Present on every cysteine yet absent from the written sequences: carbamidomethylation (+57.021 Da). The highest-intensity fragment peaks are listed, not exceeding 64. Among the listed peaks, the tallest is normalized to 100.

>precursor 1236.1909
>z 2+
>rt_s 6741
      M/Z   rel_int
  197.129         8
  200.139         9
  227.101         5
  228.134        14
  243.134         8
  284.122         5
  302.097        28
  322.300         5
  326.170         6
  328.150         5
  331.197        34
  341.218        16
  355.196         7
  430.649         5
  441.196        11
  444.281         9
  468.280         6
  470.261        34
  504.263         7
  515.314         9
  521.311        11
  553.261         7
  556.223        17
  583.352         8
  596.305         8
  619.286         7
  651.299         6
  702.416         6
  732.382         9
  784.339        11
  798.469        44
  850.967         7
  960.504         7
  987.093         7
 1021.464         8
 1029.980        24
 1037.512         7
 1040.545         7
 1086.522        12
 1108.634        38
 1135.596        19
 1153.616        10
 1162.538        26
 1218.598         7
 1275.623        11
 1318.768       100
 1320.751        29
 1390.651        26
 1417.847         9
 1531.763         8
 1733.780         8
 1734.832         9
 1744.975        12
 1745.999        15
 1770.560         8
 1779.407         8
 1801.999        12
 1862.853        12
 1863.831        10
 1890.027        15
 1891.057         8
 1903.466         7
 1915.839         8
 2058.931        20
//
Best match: NLLEISGPETVPLPNVPSVALPSK (0.99)
Mods: none; Chemical formula: C112H187N27O35; Calculated monoisotopic mass: 2470.3683 Da; Share of listed intensity explained: 50%; Bond coverage: 13 of 23; Protein match: Charged multivesicular body protein 4b (Chmp4b, Q9D8B3); Protein positions: 179-202; Organism: Mus musculus; Precursor neutral mass: 2470.367 Da; Order not fixed by the main ion series: N1-L2, P8-T10, P12-L13, P14-V16, P17-V19, P22-K24
Fragment annotation: {"197.13": "int. VP", "200.14": "a2", "227.10": "int. PE", "228.13": "b2", "243.13": "int. LE", "284.12": "int. GPE", "328.15": "int. PET", "331.20": "y3", "341.22": "b3", "355.20": "int. ISGP", "444.28": "y4", "468.28": "int. PSVAL", "470.26": "b4", "515.31": "y5", "521.31": "int. PLPNV", "583.35": "b5", "798.47": "y8", "1037.51": "b10-NH3", "1108.63": "y11", "1135.60": "b11-H2O", "1153.62": "b11", "1318.77": "y13", "1417.85": "y14", "1744.98": "y17", "1802.00": "y18"}

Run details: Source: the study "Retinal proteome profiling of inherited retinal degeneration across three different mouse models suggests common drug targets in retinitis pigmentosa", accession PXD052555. Source organism: Mus musculus. Experimental condition: material: retina; genotype: Pde6b rd10 homozygous; health: retinitis pigmentosa model; time: postnatal day 38; setting: dark rearing to postnatal day 28, then cyclic light rearing for 9 days; sex: female. The digestion used trypsin. Instrument: Q Exactive; fragmentation: HCD.